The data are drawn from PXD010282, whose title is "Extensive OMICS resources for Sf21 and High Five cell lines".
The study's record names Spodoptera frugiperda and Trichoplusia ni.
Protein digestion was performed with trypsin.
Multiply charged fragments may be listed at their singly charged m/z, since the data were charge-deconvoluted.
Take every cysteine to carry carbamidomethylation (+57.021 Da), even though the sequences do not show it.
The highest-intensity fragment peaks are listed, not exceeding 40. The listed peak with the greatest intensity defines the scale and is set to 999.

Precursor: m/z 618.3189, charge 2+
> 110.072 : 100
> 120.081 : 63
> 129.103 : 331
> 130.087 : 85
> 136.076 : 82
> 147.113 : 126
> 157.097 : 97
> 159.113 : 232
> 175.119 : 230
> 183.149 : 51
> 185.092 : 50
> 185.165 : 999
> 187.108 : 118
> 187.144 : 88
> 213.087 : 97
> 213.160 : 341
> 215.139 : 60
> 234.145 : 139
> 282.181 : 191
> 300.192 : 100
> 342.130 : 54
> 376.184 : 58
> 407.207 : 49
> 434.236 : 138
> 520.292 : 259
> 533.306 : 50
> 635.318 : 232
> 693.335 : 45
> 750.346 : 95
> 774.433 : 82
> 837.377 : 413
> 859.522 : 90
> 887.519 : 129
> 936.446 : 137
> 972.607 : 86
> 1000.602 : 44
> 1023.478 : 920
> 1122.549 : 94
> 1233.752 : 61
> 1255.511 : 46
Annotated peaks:
175.119 → y1
407.207 → y3
520.292 → y4
635.318 → y5
750.346 → y6
837.377 → y7
936.446 → y8
1023.478 → y9
1122.549 → y10
213.160 → b2
300.192 → b3
282.181 → b3-H2O
185.165 → a2
159.113 → int. VS-CO
187.108 → int. VS
187.144 → int. LT-CO
215.139 → int. LT
Peptide: IVSVSDDLTMR (very high)
Formula: C51H90N14O19S
Calculated monoisotopic mass: 1234.6227 Da
Mass error: +0.4 ppm
Share of listed intensity explained: 68%
Bond coverage: 9 of 10
Residues the ladder does not order: T9-M10